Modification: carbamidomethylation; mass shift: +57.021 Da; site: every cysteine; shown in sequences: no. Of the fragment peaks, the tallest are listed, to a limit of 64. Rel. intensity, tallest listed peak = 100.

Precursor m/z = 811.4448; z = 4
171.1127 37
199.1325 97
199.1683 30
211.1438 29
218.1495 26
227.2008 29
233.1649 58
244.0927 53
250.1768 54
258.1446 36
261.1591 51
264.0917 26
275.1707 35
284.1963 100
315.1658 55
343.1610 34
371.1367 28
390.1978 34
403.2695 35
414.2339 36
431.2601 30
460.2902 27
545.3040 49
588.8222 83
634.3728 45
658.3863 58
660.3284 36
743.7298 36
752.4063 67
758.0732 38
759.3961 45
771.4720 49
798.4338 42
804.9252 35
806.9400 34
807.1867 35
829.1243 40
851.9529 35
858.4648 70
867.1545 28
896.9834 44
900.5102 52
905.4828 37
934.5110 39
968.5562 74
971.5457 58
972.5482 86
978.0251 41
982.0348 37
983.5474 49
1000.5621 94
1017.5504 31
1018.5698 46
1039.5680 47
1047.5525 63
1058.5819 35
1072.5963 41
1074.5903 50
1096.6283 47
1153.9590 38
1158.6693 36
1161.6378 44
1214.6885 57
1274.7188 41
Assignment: AGDVVKIDLGAHIDGFIAVAAHTIVVGAAADQK
Posterior probability: 0.99
Alternatives: nothing close
PTMs: none; Calculated monoisotopic mass: 3241.7459 Da; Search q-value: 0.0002; Residues the ladder does not order: A1-D3, K6-D8, L9-A11, I13-F16, I17-A18, V19-A20, G27-A30, Q32-K33
Explained peaks: 284.20 [internal IAV], 1000.56 [y30+++], 588.82 [b12++], 858.46 [y9], 752.41 [y16-H2O++], 971.55 [y10], 315.17 [a4], 244.09 [b3], 1039.57 [b11], 759.40 [y8], 896.98 [b18++], 798.43 [b8], 1072.60 [y11], 934.51 [y28+++], 758.07 [b23+++], 982.03 [b20++], 660.33 [y7], 258.14 [y2-NH3], 275.17 [y2], 804.93 [b16++], 807.19 [p-NH3++++], 806.94 [p-H2O++++], 390.20 [y3], 343.16 [b4], 1017.55 [b21++]

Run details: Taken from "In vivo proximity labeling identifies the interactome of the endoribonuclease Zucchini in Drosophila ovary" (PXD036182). Origin (species): Drosophila melanogaster. Recorded for this sample: material: ovary; extract: streptavidin-enriched biotinylated peptides. Digested with trypsin. Note that the data were acquired on Orbitrap Eclipse with HCD fragmentation.